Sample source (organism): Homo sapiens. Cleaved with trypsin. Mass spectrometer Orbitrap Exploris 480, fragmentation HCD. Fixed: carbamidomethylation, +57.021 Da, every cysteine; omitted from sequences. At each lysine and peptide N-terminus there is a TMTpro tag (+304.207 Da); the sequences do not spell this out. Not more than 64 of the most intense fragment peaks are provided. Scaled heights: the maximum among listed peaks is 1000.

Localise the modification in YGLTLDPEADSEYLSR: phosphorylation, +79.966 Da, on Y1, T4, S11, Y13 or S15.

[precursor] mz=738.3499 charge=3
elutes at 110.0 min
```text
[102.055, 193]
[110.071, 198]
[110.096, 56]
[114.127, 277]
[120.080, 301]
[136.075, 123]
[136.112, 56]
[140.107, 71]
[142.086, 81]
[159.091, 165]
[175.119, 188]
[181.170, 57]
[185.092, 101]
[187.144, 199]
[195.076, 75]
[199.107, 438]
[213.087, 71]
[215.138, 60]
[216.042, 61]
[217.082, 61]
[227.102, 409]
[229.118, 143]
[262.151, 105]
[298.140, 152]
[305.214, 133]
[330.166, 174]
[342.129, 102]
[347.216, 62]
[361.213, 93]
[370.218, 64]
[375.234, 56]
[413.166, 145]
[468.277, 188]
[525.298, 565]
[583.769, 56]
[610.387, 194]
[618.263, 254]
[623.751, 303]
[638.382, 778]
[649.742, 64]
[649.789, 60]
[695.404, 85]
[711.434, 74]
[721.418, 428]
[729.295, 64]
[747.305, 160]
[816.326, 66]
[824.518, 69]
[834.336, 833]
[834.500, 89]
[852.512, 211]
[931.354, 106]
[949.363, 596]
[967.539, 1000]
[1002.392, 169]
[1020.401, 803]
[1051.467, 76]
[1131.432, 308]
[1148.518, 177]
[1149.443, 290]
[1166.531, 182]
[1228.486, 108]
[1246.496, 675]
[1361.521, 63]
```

The residue carrying it is Y13: YGLTLDPEADSEY(+79.97)LSR. What is seen for y4 at 618.263 and y5 at 747.305 fits Y13 and does not fit S11. Checked against y2 at 262.151 and y3 at 375.234: Y13 fits, no fit for S15. Looking at y6 at 834.336, b6 at 967.539 and y8 at 1020.401, the match is with Y13, not with T4.

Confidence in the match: 0.99
Annotated peaks: 175.119 (y1), 262.151 (y2), 375.234 (y3), 618.263 (y4), 747.305 (y5), 834.336 (y6), 949.363 (y7), 1020.401 (y8), 1149.443 (y9), 1246.496 (y10), 623.751 (y10++), 1361.521 (y11), 468.277 (b1), 525.298 (b2), 638.382 (b3), 852.512 (b5), 967.539 (b6), 729.295 (y5-H2O), 816.326 (y6-H2O), 931.354 (y7-H2O), 1002.392 (y8-H2O), 1131.432 (y9-H2O), 1228.486 (y10-H2O), 721.418 (b4-H2O), 834.500 (b5-H2O), 610.387 (a3), 824.518 (a5), 185.092 (internal DP-CO), 187.144 (internal LT-CO), 199.107 (internal PE-CO), 213.087 (internal DP), 215.138 (internal LT), 217.082 (internal SE), 227.102 (internal PE), 229.118 (internal LD), 298.140 (internal PEA), 330.166 (internal TLD), 342.129 (internal DPE), 413.166 (internal DPEA), 102.055 (immonium E), 136.075 (immonium Y), 216.042 (immonium Y(ph)), 305.214 (cleaved tag)